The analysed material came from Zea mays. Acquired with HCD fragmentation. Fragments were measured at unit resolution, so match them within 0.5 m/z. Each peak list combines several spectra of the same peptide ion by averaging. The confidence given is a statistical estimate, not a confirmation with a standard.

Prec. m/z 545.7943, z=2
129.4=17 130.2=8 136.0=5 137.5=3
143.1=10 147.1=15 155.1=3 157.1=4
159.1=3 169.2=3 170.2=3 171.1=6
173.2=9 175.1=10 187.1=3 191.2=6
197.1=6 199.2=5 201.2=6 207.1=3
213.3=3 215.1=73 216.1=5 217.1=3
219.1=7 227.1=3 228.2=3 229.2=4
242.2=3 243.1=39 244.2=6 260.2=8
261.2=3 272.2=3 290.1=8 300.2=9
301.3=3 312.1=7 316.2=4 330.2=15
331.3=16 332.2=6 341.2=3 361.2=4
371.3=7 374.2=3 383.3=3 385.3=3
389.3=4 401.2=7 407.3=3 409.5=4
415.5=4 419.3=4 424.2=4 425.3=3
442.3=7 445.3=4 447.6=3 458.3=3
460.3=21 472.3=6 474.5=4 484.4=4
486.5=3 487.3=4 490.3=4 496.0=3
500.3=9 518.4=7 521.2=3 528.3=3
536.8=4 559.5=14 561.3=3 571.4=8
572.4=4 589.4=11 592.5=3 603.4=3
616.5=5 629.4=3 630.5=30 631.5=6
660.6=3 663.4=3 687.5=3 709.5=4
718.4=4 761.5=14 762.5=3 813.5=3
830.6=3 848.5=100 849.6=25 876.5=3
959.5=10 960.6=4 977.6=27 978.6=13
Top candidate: IESMAVEALK 0.99
Mods: none
Formula: C47H83N11O16S
Explained intensity: 56%
Residues whose order the peaks leave open: none
Peak labels:
* 147.1 = y1 +K
* 260.2 = y2 +L
* 331.3 = y3 +A
* 460.3 = y4 +E
* 559.5 = y5 +V
* 630.5 = y6 +A
* 761.5 = y7 +M
* 848.5 = y8 +S
* 977.6 = y9 +E
* 243.1 = b2 +IE
* 330.2 = b3 +S
* 242.2 = y2-H2O
* 442.3 = y4-H2O
* 830.6 = y8-H2O
* 959.5 = y9-H2O
* 312.1 = b3-H2O
* 813.5 = b8-H2O
* 215.1 = a2
* 631.5 = y6 isotope
* 762.5 = y7 isotope
* 849.6 = y8 isotope
* 960.6 = y9-H2O isotope
* 978.6 = y9 isotope